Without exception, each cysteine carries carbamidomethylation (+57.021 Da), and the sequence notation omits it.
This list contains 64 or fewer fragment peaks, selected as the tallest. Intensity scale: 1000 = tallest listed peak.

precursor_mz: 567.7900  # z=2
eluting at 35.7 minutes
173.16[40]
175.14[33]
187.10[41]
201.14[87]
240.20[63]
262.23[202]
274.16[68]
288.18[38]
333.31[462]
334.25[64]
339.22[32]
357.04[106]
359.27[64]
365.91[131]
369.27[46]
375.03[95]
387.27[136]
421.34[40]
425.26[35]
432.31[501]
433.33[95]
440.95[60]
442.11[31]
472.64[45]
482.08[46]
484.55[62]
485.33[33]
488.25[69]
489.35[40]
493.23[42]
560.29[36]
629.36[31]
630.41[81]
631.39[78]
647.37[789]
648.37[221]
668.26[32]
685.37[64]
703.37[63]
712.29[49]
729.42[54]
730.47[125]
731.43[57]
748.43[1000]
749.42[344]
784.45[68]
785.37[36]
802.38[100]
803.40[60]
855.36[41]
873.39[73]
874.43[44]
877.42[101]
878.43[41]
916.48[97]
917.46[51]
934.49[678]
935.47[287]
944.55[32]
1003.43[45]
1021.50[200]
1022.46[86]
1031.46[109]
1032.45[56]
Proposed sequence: LSGETSQVASR (near certain)
Error: -2.0 ppm
Share of listed intensity explained: 83%
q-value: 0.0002
Measured neutral mass: 1133.565 Da
Assignments:
173.16[40] = a2
175.14[33] = y1
187.10[41] = unknown
201.14[87] = b2
240.20[63] = b3-H2O
262.23[202] = y2
274.16[68] = unknown
288.18[38] = unknown
333.31[462] = y3
334.25[64] = unknown
339.22[32] = unknown
357.04[106] = unknown
359.27[64] = a4
365.91[131] = y7-H2O^2
369.27[46] = b4-H2O
375.03[95] = y7^2
387.27[136] = b4
421.34[40] = unknown
425.26[35] = unknown
432.31[501] = y4
433.33[95] = y4 iso1
440.95[60] = unknown
442.11[31] = unknown
472.64[45] = unknown
482.08[46] = unknown
484.55[62] = unknown
485.33[33] = unknown
488.25[69] = b5
489.35[40] = unknown
493.23[42] = unknown
560.29[36] = y5
629.36[31] = y6-H2O
630.41[81] = y6-NH3
631.39[78] = unknown
647.37[789] = y6
648.37[221] = y6 iso1
668.26[32] = unknown
685.37[64] = b7-H2O
703.37[63] = b7
712.29[49] = unknown
729.42[54] = unknown
730.47[125] = y7-H2O
731.43[57] = unknown
748.43[1000] = y7
749.42[344] = y7 iso1
784.45[68] = b8-H2O
785.37[36] = unknown
802.38[100] = b8
803.40[60] = b8 iso1
855.36[41] = b9-H2O
873.39[73] = b9
874.43[44] = b9 iso1
877.42[101] = y8
878.43[41] = y8 iso1
916.48[97] = y9-H2O
917.46[51] = unknown
934.49[678] = y9
935.47[287] = y9 iso1
944.55[32] = unknown
1003.43[45] = y10-H2O
1021.50[200] = y10
1022.46[86] = y10 iso1
1031.46[109] = unknown
1032.45[56] = unknown

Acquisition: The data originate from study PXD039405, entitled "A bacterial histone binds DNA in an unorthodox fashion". Recorded for this sample: organism: Bdellovibrio bacteriovorus; material: cells; extract: sucrose gradient top fraction (soluble cytosolic proteins); method: LTQ Orbitrap Velos, CID, 120 min stepped gradient. Cleavage enzyme: trypsin. MS2 fragmentation method: CID. MS2 resolution: low (0.5 m/z tolerance).